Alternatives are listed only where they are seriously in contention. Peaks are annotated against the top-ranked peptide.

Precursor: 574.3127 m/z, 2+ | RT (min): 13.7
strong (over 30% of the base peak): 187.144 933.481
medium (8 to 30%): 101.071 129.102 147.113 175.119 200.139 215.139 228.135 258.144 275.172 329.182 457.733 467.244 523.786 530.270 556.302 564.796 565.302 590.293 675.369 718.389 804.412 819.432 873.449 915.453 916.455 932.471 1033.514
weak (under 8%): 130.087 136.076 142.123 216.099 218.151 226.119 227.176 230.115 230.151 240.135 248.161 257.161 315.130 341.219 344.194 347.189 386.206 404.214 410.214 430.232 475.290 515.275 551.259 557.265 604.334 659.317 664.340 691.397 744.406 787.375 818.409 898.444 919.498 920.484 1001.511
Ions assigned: 147.113: y1, 275.172: y2, 404.214: y3, 590.293: y4, 718.389: y5, 819.432: y6, 933.481: y7, 467.244: y7^2, 523.786: y8^2, 215.139: b2, 329.182: b3, 430.232: b4, 744.406: b6, 873.449: b7, 1001.511: b8, 129.102: y1-H2O, 130.087: y1-NH3, 257.161: y2-H2O, 258.144: y2-NH3, 386.206: y3-H2O, 916.455: y7-NH3, 515.275: y8-NH3^2, 187.144: a2, 565.302: precursor-H2O^2, 200.139: internal LN-CO, 216.099: internal NT, 228.135: internal LN, 230.151: internal TK, 344.194: internal NTK, 530.270: internal NTKW, 101.071: immonium Q
Proposed sequence: TLNTKWEQK
Conf.: 99%
Formula: C51H82N14O16
Mass error: +6.6 ppm
Matched intensity: 70%
Bond coverage: 8 of 8
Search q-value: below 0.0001
Source protein: Peptidase M16 domain protein (Celly_2535, F0RIK8)
Location: 717-725
Species: Cellulophaga lytica
Order not fixed by the main ion series: none

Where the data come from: The study covers Cellulophaga lytica and Pseudosulfitobacter pseudonitzschiae. Cleavage enzyme: trypsin. The instrument in this experiment was Orbitrap Exploris 480; ions were fragmented by HCD.